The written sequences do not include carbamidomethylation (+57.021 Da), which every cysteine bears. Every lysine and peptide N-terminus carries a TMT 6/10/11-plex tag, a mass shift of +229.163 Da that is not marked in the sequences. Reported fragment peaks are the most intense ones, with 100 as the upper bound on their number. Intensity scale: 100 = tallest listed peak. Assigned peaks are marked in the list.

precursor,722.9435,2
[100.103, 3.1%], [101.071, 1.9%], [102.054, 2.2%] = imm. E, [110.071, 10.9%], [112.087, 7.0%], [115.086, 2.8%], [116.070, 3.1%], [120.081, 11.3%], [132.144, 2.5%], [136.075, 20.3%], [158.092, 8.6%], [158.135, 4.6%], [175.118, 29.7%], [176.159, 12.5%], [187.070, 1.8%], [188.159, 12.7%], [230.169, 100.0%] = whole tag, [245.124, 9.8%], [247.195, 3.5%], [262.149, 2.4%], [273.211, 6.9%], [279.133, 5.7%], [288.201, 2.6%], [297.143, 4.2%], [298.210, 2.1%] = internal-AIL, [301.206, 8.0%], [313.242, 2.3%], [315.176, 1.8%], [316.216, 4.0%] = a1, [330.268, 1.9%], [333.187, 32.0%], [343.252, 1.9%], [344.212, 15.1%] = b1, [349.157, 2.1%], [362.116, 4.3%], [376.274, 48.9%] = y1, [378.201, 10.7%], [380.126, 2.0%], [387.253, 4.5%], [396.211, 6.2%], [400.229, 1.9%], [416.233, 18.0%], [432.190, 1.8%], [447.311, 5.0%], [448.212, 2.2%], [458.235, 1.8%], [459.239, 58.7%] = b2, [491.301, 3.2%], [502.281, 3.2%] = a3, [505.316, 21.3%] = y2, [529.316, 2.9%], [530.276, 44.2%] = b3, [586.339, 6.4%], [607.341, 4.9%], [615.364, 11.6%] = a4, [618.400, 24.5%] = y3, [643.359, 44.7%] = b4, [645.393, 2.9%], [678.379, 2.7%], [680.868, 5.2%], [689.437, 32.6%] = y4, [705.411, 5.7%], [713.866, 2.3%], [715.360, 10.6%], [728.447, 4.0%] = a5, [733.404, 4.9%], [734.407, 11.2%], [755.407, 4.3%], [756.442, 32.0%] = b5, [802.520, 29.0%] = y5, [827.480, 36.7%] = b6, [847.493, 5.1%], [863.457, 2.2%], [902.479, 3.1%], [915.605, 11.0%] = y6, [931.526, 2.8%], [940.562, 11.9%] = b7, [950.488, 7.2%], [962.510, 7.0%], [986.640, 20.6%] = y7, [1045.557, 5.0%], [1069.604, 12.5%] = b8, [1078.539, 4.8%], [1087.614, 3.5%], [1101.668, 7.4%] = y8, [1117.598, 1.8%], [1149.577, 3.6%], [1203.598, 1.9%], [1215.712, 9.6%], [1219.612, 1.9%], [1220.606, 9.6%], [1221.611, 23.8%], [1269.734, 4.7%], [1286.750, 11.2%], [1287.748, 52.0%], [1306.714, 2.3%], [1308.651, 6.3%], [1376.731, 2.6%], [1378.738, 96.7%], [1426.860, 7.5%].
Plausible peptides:
* NDAILALEK (near certain, 99%)
Mods: only the fixed ones | Theoretical neutral mass: 1443.8703 Da | Bond coverage: 8 of 8 | From protein: Aldehyde dehydrogenase domain-containing protein (NEMVEDRAFT_v1g170078, A7SFM8) | Protein positions: 73-81 | Taxon: Nematostella vectensis | Neutral mass: 1443.872 Da | Order not shown by the fragments: none

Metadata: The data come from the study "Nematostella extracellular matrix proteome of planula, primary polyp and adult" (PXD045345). This one is from Nematostella vectensis. Conditions of this sample: material: decellularized mesoglea (extracellular matrix). The digesting enzyme was trypsin. Acquisition instrument: Q Exactive.